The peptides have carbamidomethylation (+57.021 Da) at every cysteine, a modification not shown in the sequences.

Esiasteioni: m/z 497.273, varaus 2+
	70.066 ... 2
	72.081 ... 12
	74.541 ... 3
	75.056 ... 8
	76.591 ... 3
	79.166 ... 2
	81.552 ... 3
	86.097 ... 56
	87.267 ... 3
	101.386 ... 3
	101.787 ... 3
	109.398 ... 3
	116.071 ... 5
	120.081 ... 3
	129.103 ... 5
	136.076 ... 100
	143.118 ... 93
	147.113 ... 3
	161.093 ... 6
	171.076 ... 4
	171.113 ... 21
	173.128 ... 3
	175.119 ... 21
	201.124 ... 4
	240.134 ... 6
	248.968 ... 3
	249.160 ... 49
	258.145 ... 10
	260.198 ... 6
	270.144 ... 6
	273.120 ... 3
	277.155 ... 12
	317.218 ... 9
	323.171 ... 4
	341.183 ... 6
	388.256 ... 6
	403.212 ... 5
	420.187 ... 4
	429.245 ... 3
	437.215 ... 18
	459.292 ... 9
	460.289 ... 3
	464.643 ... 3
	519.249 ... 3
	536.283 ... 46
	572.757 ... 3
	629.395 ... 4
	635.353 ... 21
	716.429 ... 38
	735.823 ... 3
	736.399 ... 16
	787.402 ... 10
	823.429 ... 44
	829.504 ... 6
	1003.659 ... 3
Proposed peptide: GISTVVFDR
Probability: 0.99
Modifications: none; Molecular formula: C44H72N12O14; Calculated monoisotopic mass: 992.5291 Da; Explained intensity: 54%; Cleavages seen: 6 of 8; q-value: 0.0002; Protein match: Large ribosomal subunit protein uL18 (rplR, B0MGV3); Species: Anaerostipes caccae; Measured neutral mass: 992.531 Da; Residues the ladder does not order: G1-I2, F7-D8
Assignments: 143.118 a2; 86.097 Imm-L/I; 536.283 y4; 823.429 y7; 635.353 y5; 175.119 y1; 171.113 b2; 437.215 y3; 736.399 y6; 72.081 Imm-V; 258.145 b3; 240.134 b3-18; 341.183 b4-18; 403.212 y7-18^2; 201.124 internal IS; 420.187 y3-17; 173.128 internal IS-28; 120.081 Imm-F; 273.120 y2-17
Apparently also in the isolation window: YLSGIAAGLK, charge 2, m/z 496.79; its peaks: 147.113 y1; 260.198 y2; 277.155 b2; 317.218 y3; 388.256 y4; 459.292 y5; 629.395 y7; 716.429 y8

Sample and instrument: Species listed for the study: Anaerostipes caccae and Pseudoramibacter alactolyticus. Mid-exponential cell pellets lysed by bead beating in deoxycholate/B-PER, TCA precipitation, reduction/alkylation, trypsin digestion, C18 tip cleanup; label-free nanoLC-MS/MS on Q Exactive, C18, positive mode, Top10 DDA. Proteins were cut into peptides with trypsin. Spectra from Q Exactive, fragmentation method HCD.